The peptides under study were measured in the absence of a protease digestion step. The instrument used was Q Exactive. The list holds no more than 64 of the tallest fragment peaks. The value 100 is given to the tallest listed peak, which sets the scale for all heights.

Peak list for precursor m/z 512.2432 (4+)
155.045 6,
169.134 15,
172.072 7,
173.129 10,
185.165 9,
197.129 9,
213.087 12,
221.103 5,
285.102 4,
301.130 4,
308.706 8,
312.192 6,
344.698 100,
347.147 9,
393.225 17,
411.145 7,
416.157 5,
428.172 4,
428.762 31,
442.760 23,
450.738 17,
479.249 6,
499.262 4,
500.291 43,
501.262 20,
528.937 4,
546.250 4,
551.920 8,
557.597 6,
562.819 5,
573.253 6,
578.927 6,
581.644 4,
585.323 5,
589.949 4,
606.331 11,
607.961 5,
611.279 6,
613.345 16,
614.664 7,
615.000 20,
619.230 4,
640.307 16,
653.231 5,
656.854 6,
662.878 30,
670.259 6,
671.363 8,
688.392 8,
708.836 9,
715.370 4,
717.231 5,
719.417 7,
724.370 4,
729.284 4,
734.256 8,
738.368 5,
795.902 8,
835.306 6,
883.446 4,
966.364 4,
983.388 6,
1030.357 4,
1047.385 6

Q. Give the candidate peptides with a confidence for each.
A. GNM(+15.99)HYDTPDIRRFDPVP
Conf.: very strong, 99%
Competing matches: -

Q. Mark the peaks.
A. [(155.045, "b2-NH3"), (172.072, "b2"), (197.129, "y2-H2O"), (312.192, "y3"), (500.291, "y8(2+)"), (578.927, "b14(3+)"), (606.331, "y10(2+)"), (611.279, "b15(3+)"), (619.230, "b5"), (656.854, "y11(2+)"), (670.259, "b6-CH4SO"), (717.231, "b6-NH3"), (734.256, "b6"), (795.902, "y13(2+)"), (835.306, "b7"), (983.388, "b9-CH4SO"), (1030.357, "b9-NH3"), (1047.385, "b9")]

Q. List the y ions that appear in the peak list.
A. y3, y8, y10, y11 and y13.

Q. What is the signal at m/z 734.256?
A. m/z 734.256 is due to b6, that is, the first 6 residues (GNMHYD), charge 1+.

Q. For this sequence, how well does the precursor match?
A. Calculation gives m/z 512.2429, hence an error of +0.6 ppm.